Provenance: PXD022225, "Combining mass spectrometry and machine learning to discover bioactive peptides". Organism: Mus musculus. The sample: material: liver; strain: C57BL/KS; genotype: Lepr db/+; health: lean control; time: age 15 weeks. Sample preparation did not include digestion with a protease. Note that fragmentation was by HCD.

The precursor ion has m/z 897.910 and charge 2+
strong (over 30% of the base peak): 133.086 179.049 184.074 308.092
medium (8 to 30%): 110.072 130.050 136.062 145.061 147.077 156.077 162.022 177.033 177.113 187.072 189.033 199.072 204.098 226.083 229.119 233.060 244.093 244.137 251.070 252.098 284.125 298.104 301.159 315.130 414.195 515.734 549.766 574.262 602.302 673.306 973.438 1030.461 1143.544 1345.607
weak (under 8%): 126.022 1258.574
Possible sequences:
1) EPDIHVDANGIDSVENA | about even, 60%
2) other | about even, 40%
Marked peaks: y(2) at 204.098 | y(2)-NH3 at 187.072 | y(3)-H2O at 315.130 | y(4)-H2O at 414.195 | b(5)-H2O at 574.262 | b(9)-H2O at 973.438 | b(10)-H2O at 1030.461 | b(10)-H2O(2+) at 515.734 | b(11)-H2O at 1143.544 | b(12)-H2O at 1258.574 | b(13)-H2O at 1345.607 | b(13)-H2O(2+) at 673.306 | imm(H) at 110.072